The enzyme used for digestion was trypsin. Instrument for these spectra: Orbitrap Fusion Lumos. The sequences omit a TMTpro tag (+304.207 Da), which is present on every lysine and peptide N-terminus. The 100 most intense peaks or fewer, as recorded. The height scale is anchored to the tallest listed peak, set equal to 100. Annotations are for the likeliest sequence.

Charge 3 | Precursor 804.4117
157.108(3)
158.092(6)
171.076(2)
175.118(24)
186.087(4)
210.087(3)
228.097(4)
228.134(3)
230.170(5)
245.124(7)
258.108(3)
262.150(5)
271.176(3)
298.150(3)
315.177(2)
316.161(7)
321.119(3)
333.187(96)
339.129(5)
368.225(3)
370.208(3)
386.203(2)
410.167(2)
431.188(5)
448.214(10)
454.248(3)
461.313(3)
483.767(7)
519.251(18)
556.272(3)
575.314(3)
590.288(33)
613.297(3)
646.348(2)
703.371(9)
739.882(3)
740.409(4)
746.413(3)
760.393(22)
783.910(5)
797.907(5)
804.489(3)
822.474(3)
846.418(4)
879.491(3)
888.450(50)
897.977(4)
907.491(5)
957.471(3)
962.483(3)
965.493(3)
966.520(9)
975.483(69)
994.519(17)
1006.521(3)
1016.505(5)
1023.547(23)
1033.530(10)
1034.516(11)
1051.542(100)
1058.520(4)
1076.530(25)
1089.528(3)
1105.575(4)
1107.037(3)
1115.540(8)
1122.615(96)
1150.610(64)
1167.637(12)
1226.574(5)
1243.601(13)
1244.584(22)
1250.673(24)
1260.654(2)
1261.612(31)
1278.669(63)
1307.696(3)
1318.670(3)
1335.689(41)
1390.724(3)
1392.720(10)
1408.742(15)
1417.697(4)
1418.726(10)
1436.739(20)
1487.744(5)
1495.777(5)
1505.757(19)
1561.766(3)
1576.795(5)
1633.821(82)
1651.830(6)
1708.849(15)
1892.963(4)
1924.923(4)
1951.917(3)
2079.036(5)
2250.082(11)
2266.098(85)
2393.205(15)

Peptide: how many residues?
Residues: 24.

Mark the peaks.
175.118 y1 +R
262.150 y2 +S
333.187 y3 +A
448.214 y4 +D
519.251 y5 +A
590.288 y6 +A
703.371 y7 +L
760.393 y8 +G
888.450 y10 +AG
975.483 y11 +S
1076.530 y12 +T
1261.612 y14 +QG
1417.697 y16 +GV
461.313 b1 +R
907.491 b7
454.248 b7++
994.519 b8 +S
1051.542 b9 +G
1150.610 b10 +V
1278.669 b11 +Q
1335.689 b12 +G
1436.739 b13 +T
797.907 b15++ +SA
1651.830 b16 +G
1708.849 b17 +G
1892.963 b19 +LA
2079.036 b21 +AD
157.108 y1-H2O
158.092 y1-NH3
245.124 y2-NH3
315.177 y3-H2O
316.161 y3-NH3
431.188 y4-NH3
957.471 y11-H2O
1058.520 y12-H2O
1115.540 y13-H2O
1243.601 y14-H2O
1244.584 y14-NH3
746.413 b5-NH3
1033.530 b9-H2O
1034.516 b9-NH3
1260.654 b11-H2O
1318.670 b12-NH3
1418.726 b13-H2O
1505.757 b14-H2O
1576.795 b15-H2O
1633.821 b16-H2O
846.418 b17-NH3++
879.491 a7
966.520 a8
1023.547 a9
1122.615 a10
1250.673 a11
1307.696 a12
1408.742 a13
186.087 int. QG
228.134 int. VQ
258.108 int. AAD
386.203 int. VQGT

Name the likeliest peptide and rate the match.
RAGSSSGSGVQGTSAGGLAADASR (prob. 0.99)

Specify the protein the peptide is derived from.
Filaggrin (Flg, A0A0A6YXG4), residues 152 to 175.

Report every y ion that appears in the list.
y1, y2, y3, y4, y5, y6, y7, y8, y10, y11, y12, y14 and y16.

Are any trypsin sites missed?
1; cleavage was missed after R1.